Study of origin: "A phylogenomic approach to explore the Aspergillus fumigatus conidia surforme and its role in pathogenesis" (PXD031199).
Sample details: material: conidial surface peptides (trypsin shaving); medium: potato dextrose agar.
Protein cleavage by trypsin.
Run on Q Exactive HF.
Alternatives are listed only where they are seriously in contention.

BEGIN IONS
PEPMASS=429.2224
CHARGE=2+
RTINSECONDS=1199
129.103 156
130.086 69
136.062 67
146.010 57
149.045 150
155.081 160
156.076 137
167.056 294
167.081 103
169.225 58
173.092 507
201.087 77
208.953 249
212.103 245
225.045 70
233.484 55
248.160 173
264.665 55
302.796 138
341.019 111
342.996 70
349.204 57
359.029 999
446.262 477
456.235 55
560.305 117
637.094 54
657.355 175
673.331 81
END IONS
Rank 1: AEPNPTTK, 0.99
Calculated mass: 856.4290 Da; Bond coverage: 5 of 7; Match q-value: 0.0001; Observed mass: 856.430 Da; Residues the ladder does not order: A1-E2, T7-K8
Peak identities:
| m/z | ion |
|---|---|
| 129.10 | y1-H2O |
| 130.09 | y1-NH3 |
| 173.09 | a2 |
| 201.09 | b2 |
| 248.16 | y2 |
| 349.20 | y3 |
| 446.26 | y4 |
| 560.31 | y5 |
| 657.36 | y6 |